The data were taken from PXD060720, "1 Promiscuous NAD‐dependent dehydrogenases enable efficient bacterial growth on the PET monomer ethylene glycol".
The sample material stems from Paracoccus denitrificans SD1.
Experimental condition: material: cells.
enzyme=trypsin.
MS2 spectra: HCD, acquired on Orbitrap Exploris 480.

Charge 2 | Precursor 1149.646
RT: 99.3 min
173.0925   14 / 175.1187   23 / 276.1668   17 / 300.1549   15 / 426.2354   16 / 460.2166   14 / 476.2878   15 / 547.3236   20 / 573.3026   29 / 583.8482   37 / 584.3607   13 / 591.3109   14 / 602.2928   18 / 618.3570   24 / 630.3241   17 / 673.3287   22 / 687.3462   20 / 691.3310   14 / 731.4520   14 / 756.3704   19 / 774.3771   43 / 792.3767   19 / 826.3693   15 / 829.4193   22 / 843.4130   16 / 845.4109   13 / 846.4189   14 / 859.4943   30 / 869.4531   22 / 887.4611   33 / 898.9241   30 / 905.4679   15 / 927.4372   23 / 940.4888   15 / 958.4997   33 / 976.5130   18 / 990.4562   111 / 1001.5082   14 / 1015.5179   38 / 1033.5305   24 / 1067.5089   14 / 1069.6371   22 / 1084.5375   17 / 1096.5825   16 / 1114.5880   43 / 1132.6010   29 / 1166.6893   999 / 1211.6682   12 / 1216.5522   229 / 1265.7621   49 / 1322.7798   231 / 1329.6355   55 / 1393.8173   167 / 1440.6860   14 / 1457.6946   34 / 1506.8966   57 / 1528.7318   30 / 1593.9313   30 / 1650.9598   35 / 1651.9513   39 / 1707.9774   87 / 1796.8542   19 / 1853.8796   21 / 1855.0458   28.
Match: TAIGTFGGSLAGVPPIQLAATVTR [secure]
Modifications: none | Monoisotopic mass: 2297.2743 Da | Bonds covered: 17 of 23 | Source protein: Acetyl-CoA acetyltransferase (Pden_2663, A1B5F6) | Position in protein: 14-37 | Precursor neutral mass: 2297.277 Da
Fragment assignments: y11 (1166.69); y13 (1322.78); y14 (1393.82); y18 (1707.98); y15 (1506.90); y12 (1265.76); b13-H2O (1114.59); b9-H2O (774.38); y17 M+1 (1651.95); b12-H2O (1015.52); y17 (1650.96); b11-H2O (958.50); b10-H2O (887.46); y8 (859.49); y16 (1593.93); b6-H2O (573.30); b13 (1132.60); y19 (1855.05); y6 (618.36); b12 (1033.53); y1 (175.12); y10 (1069.64); b8-H2O (687.35); y5 (547.32); b11 (976.51); y2 (276.17); b7-H2O (630.32); b5-H2O (426.24); y4 (476.29); b10 (905.47); b2 (173.09); b6 (591.31)
Probably co-isolated: GELFGPGNAQLPEPPMLMMDR, 2+, precursor 1150.55. Ions: b3 (300.15); y8 (990.46); b11 (1084.54); y10 (1216.55); y11 (1329.64); y12 (1457.69); y13 (1528.73); y16 (1796.85); y17 (1853.88)